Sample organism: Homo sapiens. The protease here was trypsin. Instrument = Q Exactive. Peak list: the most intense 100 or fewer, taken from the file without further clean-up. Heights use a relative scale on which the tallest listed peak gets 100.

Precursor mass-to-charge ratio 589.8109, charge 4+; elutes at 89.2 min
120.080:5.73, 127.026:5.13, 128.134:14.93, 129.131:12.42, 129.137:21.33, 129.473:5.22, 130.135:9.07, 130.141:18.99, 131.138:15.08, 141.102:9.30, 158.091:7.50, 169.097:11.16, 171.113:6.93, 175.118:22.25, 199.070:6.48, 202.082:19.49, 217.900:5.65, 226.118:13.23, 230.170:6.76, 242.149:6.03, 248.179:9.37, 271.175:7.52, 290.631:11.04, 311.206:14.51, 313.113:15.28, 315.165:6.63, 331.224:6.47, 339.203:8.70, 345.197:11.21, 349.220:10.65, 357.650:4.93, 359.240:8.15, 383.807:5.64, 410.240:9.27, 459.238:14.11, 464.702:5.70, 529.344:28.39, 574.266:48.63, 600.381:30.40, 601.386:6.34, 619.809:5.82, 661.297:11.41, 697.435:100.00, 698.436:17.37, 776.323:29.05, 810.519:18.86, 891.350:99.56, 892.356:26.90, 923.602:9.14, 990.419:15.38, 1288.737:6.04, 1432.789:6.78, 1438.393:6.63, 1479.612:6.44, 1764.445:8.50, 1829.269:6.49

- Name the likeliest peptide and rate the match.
  [TMT6plex]-DNDSDDVESNLLLPAGIALR
Posterior probability: 99%
Runners-up: none

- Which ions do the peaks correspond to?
  y1 175.118
y3 359.240
y5 529.344
y6 600.381
y7 697.435
y7++ 349.220
y8 810.519
y9 923.602
b1 345.197
b2 459.238
b3 574.266
b4 661.297
b5 776.323
b6 891.350
b7 990.419
y1-NH3 158.091
y2-NH3 271.175
int(PA-CO) 141.102
int(PA) 169.097
int(GI) 171.113
int(SN) 202.082
int(PAG) 226.118
int(AGI) 242.149
int(SNL) 315.165
int(LPAG) 339.203
int(PAGIA) 410.240
whole tag 230.170
reporter 128.134
reporter 129.131
reporter 129.137
reporter 130.135
reporter 130.141
reporter 131.138
y6 isotope 601.386
y7 isotope 698.436
b6 isotope 892.356

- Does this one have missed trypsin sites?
  Zero missed sites.